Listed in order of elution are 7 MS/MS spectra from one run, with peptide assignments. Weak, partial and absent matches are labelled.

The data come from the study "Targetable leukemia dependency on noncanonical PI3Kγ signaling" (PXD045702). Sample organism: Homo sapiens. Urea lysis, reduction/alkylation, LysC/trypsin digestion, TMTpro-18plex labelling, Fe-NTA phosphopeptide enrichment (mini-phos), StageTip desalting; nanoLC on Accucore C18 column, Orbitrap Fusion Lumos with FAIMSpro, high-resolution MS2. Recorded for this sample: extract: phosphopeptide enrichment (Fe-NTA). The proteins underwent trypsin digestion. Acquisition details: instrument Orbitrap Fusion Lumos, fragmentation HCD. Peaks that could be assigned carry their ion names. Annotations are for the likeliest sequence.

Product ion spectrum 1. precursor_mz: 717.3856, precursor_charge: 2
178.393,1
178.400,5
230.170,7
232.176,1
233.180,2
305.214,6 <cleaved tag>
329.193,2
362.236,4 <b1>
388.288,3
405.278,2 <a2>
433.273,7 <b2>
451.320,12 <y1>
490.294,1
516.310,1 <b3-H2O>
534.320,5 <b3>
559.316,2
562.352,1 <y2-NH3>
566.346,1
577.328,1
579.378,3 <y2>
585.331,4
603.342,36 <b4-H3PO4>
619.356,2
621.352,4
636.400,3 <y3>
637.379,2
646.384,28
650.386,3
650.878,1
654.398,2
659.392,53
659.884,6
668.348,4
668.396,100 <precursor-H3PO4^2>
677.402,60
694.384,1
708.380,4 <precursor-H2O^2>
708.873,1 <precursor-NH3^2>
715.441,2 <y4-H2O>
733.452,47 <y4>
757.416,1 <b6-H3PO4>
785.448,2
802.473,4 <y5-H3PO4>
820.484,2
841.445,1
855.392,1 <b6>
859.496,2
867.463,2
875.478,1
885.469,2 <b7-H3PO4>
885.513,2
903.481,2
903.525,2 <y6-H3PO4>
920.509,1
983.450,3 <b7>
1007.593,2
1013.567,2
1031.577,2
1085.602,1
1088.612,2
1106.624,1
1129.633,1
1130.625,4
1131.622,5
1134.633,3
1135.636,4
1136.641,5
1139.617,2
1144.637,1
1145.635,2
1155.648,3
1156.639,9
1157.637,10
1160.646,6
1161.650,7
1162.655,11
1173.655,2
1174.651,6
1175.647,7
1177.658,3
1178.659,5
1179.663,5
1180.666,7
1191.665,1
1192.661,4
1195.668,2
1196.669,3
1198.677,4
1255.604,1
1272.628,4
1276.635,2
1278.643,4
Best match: [+304.2071]-GATS[+79.9663]PGQK[+304.2071]
How sure: 95%
Formula: C46[13C]14H103N12[15N]4O21P
Theoretical neutral mass: 1432.7572 Da
Matched intensity: 41%
Precursor neutral mass: 1432.757 Da
Order not fixed by the main ion series: none

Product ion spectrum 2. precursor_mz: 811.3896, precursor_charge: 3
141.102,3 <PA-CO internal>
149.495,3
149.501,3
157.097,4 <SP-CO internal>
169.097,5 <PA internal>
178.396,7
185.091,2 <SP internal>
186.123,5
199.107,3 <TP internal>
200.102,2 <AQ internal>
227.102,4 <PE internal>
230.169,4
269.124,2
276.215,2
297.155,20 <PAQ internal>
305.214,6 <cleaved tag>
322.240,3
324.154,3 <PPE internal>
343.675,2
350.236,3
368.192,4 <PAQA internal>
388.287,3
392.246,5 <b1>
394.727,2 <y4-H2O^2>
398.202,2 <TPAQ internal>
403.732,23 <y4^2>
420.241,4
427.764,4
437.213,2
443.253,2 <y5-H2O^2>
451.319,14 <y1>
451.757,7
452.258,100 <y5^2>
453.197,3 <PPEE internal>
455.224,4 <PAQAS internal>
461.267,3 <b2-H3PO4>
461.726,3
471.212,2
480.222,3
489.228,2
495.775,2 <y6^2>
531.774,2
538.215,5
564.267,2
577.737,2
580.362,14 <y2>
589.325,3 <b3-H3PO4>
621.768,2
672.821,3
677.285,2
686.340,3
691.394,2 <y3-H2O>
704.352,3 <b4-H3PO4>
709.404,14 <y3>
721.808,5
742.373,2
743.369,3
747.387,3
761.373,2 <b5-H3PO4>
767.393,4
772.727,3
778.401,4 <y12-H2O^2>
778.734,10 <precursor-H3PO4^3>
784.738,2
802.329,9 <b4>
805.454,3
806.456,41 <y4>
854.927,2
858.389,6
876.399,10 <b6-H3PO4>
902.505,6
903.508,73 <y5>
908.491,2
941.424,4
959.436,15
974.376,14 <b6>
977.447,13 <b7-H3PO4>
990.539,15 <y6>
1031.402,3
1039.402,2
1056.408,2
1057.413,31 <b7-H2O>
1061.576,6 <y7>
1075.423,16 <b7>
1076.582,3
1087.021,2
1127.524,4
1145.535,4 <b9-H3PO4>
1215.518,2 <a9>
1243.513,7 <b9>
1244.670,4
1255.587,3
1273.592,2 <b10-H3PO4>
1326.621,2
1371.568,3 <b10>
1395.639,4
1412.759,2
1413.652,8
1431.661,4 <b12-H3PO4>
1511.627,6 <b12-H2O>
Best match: [+304.2071]-SS[+79.9663]QDGDTPAQASPPEEK[+304.2071]
How sure: 95%
Formula: C86[13C]14H161N22[15N]4O41P
Theoretical neutral mass: 2431.1401 Da
Matched intensity: 74%
Precursor neutral mass: 2431.147 Da
Order not fixed by the main ion series: S2-D4, G5-D6, P8-A9

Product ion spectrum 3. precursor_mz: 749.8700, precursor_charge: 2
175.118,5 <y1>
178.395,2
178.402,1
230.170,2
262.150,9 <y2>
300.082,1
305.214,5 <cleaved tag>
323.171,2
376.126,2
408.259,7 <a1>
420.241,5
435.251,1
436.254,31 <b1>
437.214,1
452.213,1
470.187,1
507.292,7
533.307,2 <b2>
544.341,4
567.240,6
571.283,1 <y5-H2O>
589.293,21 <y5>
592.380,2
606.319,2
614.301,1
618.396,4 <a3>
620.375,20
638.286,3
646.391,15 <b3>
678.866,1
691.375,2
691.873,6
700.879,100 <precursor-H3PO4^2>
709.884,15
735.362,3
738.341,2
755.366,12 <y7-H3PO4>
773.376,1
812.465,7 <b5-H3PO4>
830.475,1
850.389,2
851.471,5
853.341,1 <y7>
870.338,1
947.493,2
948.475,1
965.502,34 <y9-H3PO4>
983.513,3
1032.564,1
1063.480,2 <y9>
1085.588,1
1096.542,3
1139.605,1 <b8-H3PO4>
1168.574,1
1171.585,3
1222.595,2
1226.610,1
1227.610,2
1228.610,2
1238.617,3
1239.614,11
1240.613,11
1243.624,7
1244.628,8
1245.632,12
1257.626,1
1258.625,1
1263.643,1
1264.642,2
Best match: [+304.2071]-MPLPS[+79.9663]PTESR
How sure: 95%
Formula: C55[13C]7H105N14[15N]2O22PS
Theoretical neutral mass: 1497.7223 Da
Matched intensity: 58%
Precursor neutral mass: 1497.725 Da
Order not fixed by the main ion series: P4-S5, P6-E8

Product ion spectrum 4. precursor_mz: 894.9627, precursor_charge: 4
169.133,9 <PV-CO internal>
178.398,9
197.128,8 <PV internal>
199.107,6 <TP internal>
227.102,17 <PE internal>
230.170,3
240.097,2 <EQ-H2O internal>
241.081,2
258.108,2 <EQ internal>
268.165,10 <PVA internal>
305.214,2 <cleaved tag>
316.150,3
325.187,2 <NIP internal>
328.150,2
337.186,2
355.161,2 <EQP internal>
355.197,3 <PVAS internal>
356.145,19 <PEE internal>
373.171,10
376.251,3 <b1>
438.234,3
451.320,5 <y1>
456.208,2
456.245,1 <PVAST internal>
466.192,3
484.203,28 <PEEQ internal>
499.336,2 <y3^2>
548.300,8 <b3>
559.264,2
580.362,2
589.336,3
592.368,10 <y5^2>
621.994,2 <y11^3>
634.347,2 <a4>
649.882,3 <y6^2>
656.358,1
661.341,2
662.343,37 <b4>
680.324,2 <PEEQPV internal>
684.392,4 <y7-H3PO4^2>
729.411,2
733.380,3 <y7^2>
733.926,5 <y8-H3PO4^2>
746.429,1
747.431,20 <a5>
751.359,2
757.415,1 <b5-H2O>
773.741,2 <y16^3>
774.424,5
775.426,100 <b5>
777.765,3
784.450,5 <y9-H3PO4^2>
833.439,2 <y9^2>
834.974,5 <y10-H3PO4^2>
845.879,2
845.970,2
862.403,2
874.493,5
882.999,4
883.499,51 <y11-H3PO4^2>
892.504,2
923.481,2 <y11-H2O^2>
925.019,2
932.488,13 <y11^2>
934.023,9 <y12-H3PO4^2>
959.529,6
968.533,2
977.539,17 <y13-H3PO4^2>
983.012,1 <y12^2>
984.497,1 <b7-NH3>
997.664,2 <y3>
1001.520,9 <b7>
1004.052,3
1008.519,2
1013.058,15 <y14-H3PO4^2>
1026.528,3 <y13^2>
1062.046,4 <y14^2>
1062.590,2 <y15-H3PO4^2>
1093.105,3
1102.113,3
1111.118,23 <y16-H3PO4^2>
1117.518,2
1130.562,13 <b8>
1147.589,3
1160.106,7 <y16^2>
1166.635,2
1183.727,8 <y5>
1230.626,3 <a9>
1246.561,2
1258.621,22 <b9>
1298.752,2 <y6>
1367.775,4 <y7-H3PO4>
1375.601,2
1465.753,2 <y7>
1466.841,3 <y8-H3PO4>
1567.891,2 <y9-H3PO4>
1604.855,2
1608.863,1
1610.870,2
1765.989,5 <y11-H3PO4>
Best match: [+304.2071]-AGDNIPEEQPVASTPTTVS[+79.9663]DGENK[+304.2071]K[+304.2071]
How sure: 99%
Formula: C131[13C]21H250N33[15N]6O56P
Theoretical neutral mass: 3575.8178 Da
Matched intensity: 83%
Precursor neutral mass: 3575.822 Da
Order not fixed by the main ion series: G2-D3, P6-E7, P10-V11, P15-T16, T17-V18, G21-E22, N23-K24

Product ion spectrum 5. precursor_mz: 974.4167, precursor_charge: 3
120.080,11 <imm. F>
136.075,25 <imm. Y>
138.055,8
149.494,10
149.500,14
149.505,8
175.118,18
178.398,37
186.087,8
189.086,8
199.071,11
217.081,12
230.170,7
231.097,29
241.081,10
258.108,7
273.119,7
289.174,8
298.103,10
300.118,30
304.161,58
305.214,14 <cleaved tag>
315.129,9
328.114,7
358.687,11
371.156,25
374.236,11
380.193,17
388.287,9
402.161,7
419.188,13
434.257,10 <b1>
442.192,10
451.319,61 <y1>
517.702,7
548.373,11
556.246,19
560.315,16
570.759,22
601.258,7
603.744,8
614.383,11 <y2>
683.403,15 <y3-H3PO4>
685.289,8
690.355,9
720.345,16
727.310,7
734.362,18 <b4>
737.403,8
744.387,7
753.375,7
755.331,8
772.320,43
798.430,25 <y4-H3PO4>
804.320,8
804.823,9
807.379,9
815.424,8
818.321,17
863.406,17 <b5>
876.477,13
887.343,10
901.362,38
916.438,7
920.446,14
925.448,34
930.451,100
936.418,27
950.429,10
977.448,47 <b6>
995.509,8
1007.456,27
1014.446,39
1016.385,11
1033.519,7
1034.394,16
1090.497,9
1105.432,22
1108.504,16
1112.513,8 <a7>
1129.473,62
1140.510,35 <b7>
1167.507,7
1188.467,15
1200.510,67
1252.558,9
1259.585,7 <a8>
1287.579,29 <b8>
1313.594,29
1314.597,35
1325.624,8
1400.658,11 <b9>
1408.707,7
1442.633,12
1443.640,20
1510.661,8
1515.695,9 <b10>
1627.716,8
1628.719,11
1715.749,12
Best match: [+304.2071]-ENGEENYFIDTNS[+79.9663]QDS[+79.9663]YK[+304.2071]
How sure: 80%
Close rivals: [+304.2071]-ENGEENYFIDT[+79.9663]NSQDS[+79.9663]YK[+304.2071] (20%)
Precursor neutral mass: 2920.228 Da
Likely interfering peptide: [+304.2071]-S[+79.9663]WC[+57.0215]SEATSGQELADLESEHDER (3+), giving 175.118 y1, 304.161 y2, 419.188 y3, 556.246 y4, 685.289 y5, 772.320 y6, 818.321 b3, 901.362 y7, 1014.446 y8, 1034.394 b5, 1105.432 b6, 1129.473 y9, 1200.510 y10, 1313.594 y11, 1442.633 y12, 1627.716 y14

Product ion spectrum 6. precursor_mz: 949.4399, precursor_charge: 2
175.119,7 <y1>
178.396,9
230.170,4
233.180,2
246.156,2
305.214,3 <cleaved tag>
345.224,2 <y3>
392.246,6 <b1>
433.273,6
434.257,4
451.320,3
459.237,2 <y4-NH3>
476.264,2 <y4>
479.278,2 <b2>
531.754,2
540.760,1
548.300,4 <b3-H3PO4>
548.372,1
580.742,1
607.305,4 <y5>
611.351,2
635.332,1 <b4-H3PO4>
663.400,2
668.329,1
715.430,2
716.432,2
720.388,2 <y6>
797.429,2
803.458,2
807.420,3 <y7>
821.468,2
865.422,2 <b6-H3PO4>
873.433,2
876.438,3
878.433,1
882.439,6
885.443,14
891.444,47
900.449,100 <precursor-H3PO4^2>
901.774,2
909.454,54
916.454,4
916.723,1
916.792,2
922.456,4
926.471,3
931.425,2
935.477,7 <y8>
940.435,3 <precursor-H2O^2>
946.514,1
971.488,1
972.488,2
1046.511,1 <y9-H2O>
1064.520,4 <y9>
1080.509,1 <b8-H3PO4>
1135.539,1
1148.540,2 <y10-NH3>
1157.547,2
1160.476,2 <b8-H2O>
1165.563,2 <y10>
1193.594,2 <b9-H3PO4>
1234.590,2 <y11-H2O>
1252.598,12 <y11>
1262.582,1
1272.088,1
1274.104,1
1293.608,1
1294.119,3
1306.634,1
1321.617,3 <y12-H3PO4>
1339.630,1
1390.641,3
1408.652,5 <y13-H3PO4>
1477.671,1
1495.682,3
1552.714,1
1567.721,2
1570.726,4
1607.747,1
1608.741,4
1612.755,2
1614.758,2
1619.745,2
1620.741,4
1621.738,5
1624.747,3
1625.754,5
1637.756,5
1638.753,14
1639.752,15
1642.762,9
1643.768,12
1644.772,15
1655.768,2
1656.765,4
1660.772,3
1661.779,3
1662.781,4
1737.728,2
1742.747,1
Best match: [+304.2071]-SSS[+79.9663]STEQSLMMGLR
How sure: 80%
Close rivals: [+304.2071]-SS[+79.9663]SSTEQSLMMGLR (15%)
Precursor neutral mass: 1896.865 Da

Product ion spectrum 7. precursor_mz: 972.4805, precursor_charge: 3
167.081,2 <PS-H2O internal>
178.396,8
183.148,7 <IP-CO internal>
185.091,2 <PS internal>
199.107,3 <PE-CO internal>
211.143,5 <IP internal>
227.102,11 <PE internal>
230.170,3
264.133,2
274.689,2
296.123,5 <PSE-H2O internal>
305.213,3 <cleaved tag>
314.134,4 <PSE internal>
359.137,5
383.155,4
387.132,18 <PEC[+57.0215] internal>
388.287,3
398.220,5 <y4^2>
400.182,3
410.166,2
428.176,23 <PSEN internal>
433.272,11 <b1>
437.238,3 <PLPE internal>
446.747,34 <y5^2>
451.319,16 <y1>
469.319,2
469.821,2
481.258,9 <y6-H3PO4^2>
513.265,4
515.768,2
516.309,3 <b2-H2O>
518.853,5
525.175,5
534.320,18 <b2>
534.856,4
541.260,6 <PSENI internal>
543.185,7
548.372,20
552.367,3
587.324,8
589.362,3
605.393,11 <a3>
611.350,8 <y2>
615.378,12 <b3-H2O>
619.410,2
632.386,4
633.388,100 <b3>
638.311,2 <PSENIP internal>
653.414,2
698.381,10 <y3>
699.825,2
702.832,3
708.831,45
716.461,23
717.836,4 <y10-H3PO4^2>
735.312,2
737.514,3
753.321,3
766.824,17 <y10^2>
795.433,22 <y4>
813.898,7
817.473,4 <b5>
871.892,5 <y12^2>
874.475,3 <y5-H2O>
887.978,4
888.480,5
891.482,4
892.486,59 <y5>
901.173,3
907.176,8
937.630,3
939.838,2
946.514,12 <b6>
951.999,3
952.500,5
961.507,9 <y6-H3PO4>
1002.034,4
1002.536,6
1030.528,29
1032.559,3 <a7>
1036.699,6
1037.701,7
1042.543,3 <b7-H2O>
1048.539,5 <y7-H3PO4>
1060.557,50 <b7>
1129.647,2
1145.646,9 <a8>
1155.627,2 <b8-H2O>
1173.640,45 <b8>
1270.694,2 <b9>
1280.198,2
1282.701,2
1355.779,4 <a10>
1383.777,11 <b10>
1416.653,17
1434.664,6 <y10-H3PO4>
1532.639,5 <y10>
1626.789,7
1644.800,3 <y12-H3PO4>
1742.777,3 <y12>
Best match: [+304.2071]-QTVPSENIPLPEC[+57.0215]SS[+79.9663]PPSC[+57.0215]K[+304.2071]
How sure: 98%
Formula: C109[13C]14H202N27[15N]4O43PS2
Theoretical neutral mass: 2914.4103 Da
Matched intensity: 66%
Precursor neutral mass: 2914.420 Da
Order not fixed by the main ion series: P4-S5, P11-S15